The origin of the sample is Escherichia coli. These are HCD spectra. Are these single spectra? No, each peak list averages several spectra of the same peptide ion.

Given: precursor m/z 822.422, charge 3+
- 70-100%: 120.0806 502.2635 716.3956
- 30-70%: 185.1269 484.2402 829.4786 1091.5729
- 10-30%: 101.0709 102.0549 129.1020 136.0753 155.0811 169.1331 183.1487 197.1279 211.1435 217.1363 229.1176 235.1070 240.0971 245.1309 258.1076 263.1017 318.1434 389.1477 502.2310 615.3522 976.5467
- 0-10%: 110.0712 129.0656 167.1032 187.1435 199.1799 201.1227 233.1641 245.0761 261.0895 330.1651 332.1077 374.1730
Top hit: LMEQITTSDELIDFLTLPGYR[Label:13C(6)15N(4)]
Confidence: very high, 99%
Modified residues: a heavy SILAC label on R21 | Theoretical neutral mass: 2464.2435 Da | Matched intensity: 81% | Protein: Malate synthase A (aceB, P08997)
Fragment matches:
* 185.1269 = y1+
* 502.2635 = y4+
* 615.3522 = y5+
* 716.3956 = y6+
* 829.4786 = y7+
* 976.5467 = y8+
* 1091.5729 = y9+
* 245.1309 = b2+
* 374.1730 = b3+
* 502.2310 = b4+
* 217.1363 = a2+
* 155.0811 = int(PG)
* 183.1487 = int(LP-CO)
* 201.1227 = int(ID-CO)
* 211.1435 = int(LP)
* 229.1176 = int(ID)
* 235.1070 = int(DF-CO)
* 240.0971 = int(EQ-H2O)
* 245.0761 = int(DE)
* 258.1076 = int(EQ)
* 261.0895 = int(ME)
* 263.1017 = int(DF)
* 318.1434 = int(PGY)
* 332.1077 = int(SDE)
* 389.1477 = int(MEQ)
* 101.0709 = Q immonium
* 102.0549 = E immonium
* 120.0806 = F immonium
* 136.0753 = Y immonium